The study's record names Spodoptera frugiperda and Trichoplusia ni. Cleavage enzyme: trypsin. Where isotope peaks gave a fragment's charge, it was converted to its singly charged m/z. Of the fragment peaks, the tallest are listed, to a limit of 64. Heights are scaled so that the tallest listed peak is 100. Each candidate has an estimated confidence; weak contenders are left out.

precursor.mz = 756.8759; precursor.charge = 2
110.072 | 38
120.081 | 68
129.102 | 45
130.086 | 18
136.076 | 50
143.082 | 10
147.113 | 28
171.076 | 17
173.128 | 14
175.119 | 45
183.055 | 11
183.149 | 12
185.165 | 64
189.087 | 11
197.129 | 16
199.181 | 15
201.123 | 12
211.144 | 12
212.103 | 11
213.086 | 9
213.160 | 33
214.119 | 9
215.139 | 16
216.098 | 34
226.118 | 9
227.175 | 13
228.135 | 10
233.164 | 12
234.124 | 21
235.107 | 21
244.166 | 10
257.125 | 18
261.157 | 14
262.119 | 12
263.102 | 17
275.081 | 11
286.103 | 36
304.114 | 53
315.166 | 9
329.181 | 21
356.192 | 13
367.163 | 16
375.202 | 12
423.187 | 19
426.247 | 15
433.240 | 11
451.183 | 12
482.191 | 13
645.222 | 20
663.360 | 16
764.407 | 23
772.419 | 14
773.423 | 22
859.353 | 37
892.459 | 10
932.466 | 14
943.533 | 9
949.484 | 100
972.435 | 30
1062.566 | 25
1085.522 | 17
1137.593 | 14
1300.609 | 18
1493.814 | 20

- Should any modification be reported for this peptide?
  None.

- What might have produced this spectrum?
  {"STDFIGQTGNGLFR": "99%"}

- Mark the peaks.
  175.119 (y1+) | 663.360 (y6+) | 764.407 (y7+) | 892.459 (y8+) | 949.484 (y9+) | 1062.566 (y10+) | 189.087 (b2+) | 304.114 (b3+) | 451.183 (b4+) | 932.466 (y9-NH3+) | 171.076 (b2-H2O+) | 286.103 (b3-H2O+) | 423.187 (a4+) | 120.081 (imm(F))